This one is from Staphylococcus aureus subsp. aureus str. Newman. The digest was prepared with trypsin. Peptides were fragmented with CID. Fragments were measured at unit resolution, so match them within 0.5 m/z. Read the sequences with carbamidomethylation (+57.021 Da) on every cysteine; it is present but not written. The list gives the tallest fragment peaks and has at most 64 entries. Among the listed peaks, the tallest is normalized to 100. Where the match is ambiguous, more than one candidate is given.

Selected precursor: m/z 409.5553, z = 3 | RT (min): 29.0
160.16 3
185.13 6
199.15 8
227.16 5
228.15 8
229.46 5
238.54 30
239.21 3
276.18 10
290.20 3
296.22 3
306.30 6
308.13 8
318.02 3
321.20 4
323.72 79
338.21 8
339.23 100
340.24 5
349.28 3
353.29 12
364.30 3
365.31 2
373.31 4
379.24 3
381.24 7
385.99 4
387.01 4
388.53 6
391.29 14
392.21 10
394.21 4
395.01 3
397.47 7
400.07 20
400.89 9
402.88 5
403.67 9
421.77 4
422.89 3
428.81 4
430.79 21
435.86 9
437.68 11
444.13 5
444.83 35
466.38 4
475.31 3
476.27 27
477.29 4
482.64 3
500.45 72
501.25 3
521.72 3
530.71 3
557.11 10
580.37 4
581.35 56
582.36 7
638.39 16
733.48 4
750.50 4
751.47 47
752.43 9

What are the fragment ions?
[(185.13, "y1"), (339.23, "y3"), (476.27, "y4"), (323.72, "y6^2+"), (381.24, "y7^2+"), (437.68, "y8^2+"), (353.29, "b3"), (466.38, "b4"), (581.35, "b5"), (638.39, "b6"), (751.47, "b7"), (444.83, "b8^2+"), (733.48, "b7-H2O"), (435.86, "b8-H2O^2+"), (403.67, "p-H2O^3+"), (477.29, "y4 13C"), (582.36, "b5 13C"), (752.43, "b7 13C")]

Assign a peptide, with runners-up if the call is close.
R[Label:13C(6)15N(4)]ADIDGLHPGR[Label:13C(6)15N(4)]
Probability correct: 99%

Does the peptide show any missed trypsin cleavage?
Zero.

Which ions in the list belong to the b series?
b3, b4, b5, b6, b7 and b8.